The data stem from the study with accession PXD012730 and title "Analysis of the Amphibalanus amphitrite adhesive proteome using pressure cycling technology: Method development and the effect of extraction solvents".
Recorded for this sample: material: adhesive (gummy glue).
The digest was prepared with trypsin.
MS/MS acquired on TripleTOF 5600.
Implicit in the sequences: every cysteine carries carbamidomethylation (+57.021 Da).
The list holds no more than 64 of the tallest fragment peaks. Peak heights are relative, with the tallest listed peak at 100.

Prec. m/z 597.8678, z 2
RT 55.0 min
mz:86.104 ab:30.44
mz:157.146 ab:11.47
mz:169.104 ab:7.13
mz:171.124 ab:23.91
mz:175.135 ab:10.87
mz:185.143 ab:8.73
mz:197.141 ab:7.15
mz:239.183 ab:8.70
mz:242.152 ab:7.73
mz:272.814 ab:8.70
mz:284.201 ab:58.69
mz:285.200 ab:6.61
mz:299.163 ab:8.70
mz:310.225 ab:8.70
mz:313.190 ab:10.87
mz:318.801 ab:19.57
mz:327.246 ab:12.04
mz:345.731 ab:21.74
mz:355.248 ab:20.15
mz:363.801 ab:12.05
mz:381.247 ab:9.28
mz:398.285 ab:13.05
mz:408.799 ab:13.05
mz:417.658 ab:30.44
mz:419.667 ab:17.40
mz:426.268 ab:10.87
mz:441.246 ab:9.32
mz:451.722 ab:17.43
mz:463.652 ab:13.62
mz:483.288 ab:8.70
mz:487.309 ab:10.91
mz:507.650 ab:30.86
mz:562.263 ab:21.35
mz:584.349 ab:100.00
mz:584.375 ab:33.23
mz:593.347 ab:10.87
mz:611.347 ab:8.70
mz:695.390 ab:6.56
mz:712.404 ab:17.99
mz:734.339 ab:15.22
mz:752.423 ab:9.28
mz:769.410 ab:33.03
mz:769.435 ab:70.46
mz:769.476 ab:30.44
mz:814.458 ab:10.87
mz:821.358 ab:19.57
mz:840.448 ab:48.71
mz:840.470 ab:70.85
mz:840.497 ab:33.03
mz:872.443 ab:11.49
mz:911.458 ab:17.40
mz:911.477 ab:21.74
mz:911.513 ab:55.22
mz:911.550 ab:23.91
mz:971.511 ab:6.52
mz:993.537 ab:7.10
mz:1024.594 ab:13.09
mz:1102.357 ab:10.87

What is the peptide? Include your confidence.
GLLAAGQPALQR [0.99]

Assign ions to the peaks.
y4 at 487.31, y5 at 584.35, y6 at 712.40, y7 at 769.44, y8 at 840.47, y9 at 911.51, y10 at 1024.59, b3 at 284.20, b4 at 355.25, b5 at 426.27, b6 at 483.29, b7 at 611.35, y6-NH3 at 695.39, y7-NH3 at 752.42, b7-H2O at 593.35, a4 at 327.25, int ALQ at 313.19, b3 isotope at 285.20

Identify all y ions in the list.
y4, y5, y6, y7, y8, y9 and y10.

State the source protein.
Uncharacterized protein (FJT64_007653, A0A6A4VZ06), residues 24 to 35.

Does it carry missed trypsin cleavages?
Count: 0.